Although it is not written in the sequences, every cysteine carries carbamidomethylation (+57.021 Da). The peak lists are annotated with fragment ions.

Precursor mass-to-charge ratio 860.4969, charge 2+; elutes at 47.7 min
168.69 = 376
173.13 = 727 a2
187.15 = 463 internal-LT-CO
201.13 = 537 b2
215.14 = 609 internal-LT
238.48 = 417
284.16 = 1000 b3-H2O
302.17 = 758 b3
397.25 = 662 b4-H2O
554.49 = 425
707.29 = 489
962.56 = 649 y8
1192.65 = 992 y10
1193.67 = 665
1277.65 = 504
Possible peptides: {"SLTLLTEFDDVILIK": "highly likely"}
Modifications: none
Elemental formula: C80H134N16O25
Precursor mass error: +5.0 ppm
Matched intensity: 69%
Bonds covered: 4 of 14
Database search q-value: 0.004
Residues the ladder does not order: S1-L2, T6-E7, F8-K15

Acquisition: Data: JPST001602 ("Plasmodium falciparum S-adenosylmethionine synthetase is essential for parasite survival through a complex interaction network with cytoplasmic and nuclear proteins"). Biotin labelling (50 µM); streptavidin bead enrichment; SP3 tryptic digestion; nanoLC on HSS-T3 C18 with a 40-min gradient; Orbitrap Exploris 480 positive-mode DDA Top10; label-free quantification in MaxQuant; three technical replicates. Sample conditions: organism: Plasmodium falciparum; strain: NF54; extract: streptavidin pull-down of biotinylated proteins; method: nanoLC-MS/MS Orbitrap Exploris 480 DDA positive mode. The protein sample was treated with trypsin for digestion. Fragmented by HCD.